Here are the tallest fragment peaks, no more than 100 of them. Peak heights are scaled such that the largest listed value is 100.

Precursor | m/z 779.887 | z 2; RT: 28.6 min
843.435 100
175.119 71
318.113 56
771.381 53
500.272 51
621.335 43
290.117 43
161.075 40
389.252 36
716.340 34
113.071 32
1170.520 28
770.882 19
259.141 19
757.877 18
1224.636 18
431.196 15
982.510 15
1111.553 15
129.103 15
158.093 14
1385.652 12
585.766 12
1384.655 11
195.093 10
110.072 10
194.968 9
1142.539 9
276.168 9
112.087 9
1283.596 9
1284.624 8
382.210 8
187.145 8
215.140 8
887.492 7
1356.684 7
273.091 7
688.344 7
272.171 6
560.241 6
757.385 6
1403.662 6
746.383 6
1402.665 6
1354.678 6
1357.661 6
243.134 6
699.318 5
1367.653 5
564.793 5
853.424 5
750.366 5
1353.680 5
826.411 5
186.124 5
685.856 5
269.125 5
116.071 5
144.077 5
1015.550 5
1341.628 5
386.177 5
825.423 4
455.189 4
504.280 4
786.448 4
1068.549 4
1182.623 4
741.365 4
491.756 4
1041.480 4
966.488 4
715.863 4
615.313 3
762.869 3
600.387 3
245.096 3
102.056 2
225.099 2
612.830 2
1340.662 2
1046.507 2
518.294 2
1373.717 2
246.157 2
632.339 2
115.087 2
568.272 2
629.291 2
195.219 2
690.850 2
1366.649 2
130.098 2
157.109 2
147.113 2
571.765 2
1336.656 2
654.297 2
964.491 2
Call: (+57.02)-MELERPGGNEITR
Conf.: 0.90
Competing matches: none
Molecular formula: C63H107N21O23S | Backbone bonds with an ion: 11 of 12 | Order not shown by the fragments: none
Annotated peaks: 175.119 y1 +R | 276.168 y2 +T | 389.252 y3 +I | 518.294 y4 +E | 632.339 y5 +N | 746.383 y7 +GG | 843.435 y8 +P | 500.272 y9 2+ +R | 564.793 y10 2+ +E | 621.335 y11 2+ +L | 685.856 y12 2+ +E | 318.113 b2 +(+57.02)-ME | 431.196 b3 +L | 560.241 b4 +E | 716.340 b5 +R | 1041.480 b9 | 1170.520 b10 +E | 585.766 b10 2+ | 1384.655 b12 +IT | 157.109 y1-H2O | 158.093 y1-NH3 | 259.141 y2-NH3 | 615.313 y5-NH3 | 825.423 y8-H2O | 826.411 y8-NH3 | 982.510 y9-NH3 | 491.756 y9-NH3 2+ | 1111.553 y10-NH3 | 1224.636 y11-NH3 | 1353.680 y12-NH3 | 699.318 b5-NH3 | 1366.649 b12-H2O | 161.075 a1 | 290.117 a2 | 688.344 a5 | 770.882 precursor-H2O 2+ | 771.381 precursor-NH3 2+ | 187.145 internal IT-CO | 215.140 internal IT | 243.134 internal EL | 455.189 internal PGGNE | 568.272 internal PGGNEI | 102.056 imm. E | 112.087 imm. R-NH3 | 1354.678 y12-NH3 iso1 | 1385.652 b12 iso1

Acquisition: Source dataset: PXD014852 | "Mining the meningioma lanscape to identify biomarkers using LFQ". Source species: Homo sapiens. Sample conditions: material: brain tumor tissue; clinical group: meningioma. Protein cleavage by trypsin. Note that the data were acquired on Q Exactive with HCD fragmentation.